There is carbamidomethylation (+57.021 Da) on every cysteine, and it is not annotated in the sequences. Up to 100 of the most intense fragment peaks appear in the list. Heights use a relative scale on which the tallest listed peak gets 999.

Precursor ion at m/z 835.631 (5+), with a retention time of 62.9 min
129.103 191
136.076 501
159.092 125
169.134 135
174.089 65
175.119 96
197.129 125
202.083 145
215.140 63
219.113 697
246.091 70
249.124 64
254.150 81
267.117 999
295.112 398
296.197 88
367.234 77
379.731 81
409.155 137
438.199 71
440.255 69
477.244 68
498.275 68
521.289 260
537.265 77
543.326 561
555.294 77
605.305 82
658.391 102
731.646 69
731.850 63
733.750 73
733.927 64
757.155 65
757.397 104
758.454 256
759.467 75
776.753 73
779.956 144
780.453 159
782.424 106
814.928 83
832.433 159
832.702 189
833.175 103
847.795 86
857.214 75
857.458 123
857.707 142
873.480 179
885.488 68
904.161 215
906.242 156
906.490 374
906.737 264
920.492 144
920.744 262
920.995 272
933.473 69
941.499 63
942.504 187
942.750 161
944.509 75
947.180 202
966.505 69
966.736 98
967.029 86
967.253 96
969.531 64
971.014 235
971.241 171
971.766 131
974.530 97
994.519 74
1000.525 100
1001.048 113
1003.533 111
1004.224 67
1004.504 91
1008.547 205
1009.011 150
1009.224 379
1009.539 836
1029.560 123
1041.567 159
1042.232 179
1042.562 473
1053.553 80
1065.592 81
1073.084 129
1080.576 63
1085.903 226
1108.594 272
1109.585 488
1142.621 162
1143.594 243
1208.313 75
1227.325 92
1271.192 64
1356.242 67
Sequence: YMNSGPVVAMVWEGLNVVKTGRVMLGETNPADSKPGTIR 90%
Elemental formula: C182H297N51O55S3
Calculated monoisotopic mass: 4173.1173 Da
Intensity explained: 36%
Order taken from the database: Y1-M2, S4-V8, V11-W12, G14-N29, S33-K34, P35-I38
Explained peaks:
267.12 → a2
543.33 → y5
136.08 → Imm-Y
1109.59 → y31^3
1042.56 → y29^3 isotope
295.11 → b2
521.29 → y10^2
758.45 → y7
1085.90 → y30^3
904.16 → y26^3
947.18 → y27^3
873.48 → y8
1042.23 → y29^3
1041.57 → y10
409.16 → b3
159.09 → Imm-W
175.12 → y1
296.20 → int(PVV)
379.73 → y7^2
254.15 → int(GPV)
367.23 → int(PVVA)
944.51 → y9
498.28 → int(PVVAM)

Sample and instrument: Sample source (organism): Homo sapiens. Enzyme: trypsin. Peptide fragmentation: HCD.